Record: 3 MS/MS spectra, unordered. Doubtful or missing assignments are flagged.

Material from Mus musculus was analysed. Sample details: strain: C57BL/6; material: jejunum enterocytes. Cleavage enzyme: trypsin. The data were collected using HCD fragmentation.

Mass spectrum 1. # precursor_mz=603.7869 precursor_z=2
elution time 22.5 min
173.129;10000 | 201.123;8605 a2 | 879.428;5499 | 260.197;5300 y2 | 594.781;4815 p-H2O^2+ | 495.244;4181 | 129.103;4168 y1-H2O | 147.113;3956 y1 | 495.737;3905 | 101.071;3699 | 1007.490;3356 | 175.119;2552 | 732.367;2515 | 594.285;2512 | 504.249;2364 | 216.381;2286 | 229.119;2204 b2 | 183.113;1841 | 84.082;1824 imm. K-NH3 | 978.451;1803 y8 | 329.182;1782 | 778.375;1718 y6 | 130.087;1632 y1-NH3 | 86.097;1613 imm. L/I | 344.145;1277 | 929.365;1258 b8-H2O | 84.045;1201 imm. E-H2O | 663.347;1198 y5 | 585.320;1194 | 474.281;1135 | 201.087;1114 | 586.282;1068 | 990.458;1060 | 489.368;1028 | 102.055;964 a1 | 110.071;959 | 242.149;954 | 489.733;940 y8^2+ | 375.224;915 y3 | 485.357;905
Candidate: EVAEN[Deamidated]C[Carbamidomethyl]KDIK [0.99]
Elemental formula: C49H83N13O20S

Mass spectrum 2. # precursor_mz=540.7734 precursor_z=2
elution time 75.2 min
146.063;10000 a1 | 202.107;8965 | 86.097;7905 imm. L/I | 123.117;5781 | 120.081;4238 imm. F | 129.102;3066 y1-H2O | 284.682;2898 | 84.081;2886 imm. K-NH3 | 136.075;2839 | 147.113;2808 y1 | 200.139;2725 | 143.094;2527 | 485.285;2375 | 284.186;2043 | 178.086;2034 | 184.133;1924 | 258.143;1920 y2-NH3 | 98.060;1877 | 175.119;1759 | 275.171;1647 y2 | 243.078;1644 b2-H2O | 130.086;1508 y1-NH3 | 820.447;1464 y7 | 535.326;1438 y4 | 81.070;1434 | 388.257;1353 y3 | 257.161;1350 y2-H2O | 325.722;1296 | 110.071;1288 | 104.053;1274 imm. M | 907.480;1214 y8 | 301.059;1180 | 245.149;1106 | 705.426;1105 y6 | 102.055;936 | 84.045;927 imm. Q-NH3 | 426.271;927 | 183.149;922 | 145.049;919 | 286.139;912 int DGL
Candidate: [Acetyl]-MSDGLFLQK [0.90]
Elemental formula: C48H77N11O15S

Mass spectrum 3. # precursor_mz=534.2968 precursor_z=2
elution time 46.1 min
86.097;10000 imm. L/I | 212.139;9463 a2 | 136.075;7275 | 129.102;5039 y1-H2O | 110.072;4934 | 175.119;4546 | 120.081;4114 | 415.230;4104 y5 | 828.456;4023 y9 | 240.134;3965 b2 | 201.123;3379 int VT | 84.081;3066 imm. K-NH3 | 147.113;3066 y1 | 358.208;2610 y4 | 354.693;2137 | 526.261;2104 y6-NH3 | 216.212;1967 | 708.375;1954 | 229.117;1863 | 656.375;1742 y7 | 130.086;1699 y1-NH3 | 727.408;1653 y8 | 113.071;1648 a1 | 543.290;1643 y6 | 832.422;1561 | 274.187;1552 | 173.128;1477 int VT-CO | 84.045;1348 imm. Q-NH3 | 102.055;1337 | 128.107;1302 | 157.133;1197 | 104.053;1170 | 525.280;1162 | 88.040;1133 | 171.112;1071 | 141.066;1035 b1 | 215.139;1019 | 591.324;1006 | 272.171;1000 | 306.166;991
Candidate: [Delta:H(2)C(2)]-NVTAIQGPGGK [0.80] / none of these [0.20]